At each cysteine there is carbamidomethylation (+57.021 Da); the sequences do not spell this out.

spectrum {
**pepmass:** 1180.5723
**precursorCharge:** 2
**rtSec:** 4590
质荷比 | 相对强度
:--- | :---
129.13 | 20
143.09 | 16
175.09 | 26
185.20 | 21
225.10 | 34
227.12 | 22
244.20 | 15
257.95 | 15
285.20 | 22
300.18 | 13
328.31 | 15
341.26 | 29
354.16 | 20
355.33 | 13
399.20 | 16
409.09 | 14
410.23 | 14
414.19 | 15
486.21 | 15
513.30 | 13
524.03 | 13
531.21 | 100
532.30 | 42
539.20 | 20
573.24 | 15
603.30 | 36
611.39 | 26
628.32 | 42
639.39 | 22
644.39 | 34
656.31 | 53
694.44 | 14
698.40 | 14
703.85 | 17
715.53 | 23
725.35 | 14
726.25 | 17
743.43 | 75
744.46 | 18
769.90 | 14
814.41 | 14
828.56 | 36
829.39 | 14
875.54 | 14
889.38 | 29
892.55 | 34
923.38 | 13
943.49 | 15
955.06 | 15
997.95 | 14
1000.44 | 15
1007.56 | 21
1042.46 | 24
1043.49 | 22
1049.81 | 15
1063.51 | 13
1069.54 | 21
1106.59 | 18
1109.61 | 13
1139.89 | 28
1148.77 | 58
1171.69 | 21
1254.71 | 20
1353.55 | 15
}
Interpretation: GISNFHSPSDVIVDASMPAM(ox)IR [85%] / other [15%]
Elemental formula: C101H162N28O33S2 | Share of listed intensity explained: 29% | Bond coverage: 8 of 21 | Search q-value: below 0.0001 | From protein: Isocitrate dehydrogenase [NADP] (MSMEG_1654, A0QSZ3) | Organism: Mycolicibacterium smegmatis | Precursor neutral mass: 2359.130 Da | Residues whose order the peaks leave open: G1-H6, P8-D10, V11-I12, A15-M17, P18-I21
Annotation:
mz,ion
743.43,b7
656.31,b6
603.30,y5
892.55,y8
175.09,y1
1042.46,b10
1171.69,parent-H2O 2+
1007.56,y9
354.16,b4-H2O
1254.71,b12
744.46,b7 iso1
1106.59,y10
726.25,b7-NH3
143.09,a2
1353.55,b13
725.35,b7-H2O

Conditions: The sample is from Mycolicibacterium smegmatis. Experimental condition: material: whole cells; medium: Middlebrook 7H9; time: mid-exponential phase (OD600 0.8); genotype: nagA deletion mutant. Enzymatic digestion was performed using trypsin. Mass spectrometer: Orbitrap Fusion. Low-resolution MS/MS; allow 0.5 m/z on fragment masses.